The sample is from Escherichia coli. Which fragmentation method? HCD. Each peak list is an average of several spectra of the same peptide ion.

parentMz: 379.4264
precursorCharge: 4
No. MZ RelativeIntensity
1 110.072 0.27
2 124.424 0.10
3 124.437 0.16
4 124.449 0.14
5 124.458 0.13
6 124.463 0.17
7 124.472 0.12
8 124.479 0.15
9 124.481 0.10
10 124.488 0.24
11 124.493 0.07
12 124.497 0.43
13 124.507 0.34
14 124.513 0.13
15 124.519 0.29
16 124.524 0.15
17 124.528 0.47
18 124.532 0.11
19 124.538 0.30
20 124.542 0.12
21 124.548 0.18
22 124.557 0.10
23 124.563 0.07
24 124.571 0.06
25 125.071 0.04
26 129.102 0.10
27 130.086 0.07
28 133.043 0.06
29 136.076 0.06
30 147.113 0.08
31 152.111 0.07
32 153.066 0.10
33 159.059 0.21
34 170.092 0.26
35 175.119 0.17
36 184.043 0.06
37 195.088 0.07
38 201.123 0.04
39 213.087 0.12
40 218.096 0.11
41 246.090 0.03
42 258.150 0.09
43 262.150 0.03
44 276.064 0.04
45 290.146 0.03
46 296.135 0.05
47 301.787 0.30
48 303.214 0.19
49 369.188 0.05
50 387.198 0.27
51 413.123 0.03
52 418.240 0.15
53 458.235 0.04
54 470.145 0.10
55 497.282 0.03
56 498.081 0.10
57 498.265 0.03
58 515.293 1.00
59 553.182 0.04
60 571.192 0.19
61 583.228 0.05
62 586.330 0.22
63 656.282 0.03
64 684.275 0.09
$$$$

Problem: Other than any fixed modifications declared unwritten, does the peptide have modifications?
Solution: Yes, it carries carbamidomethylation on C6.

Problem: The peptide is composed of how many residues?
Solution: Peptide length = 13 residues.

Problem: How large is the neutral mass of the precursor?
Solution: First m/z − 1.00728, then × 4: 1513.676 Da.

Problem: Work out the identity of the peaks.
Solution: 110.072 -> Imm-H, 129.102 -> y1-H2O, 130.086 -> y1-NH3, 133.043 -> Imm-C(cam), 147.113 -> y1, 152.111 -> y2++, 218.096 -> a2, 246.090 -> b2, 258.150 -> y4++, 296.135 -> int. TGH, 303.214 -> y2, 369.188 -> int. PDR, 413.123 -> int. HC[Carbamidomethyl]D, 418.240 -> y3, 470.145 -> int. GHC[Carbamidomethyl]D, 497.282 -> y4-H2O, 498.265 -> y4-NH3, 515.293 -> y4, 586.330 -> y5

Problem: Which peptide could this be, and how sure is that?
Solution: NMTGHC[Carbamidomethyl]DIAPDRK 99%

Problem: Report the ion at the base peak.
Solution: At m/z 515.293 the ion is y4, which denotes the last 4 residues (PDRK), charge 1+.

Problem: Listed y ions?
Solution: y1, y2, y3, y4 and y5.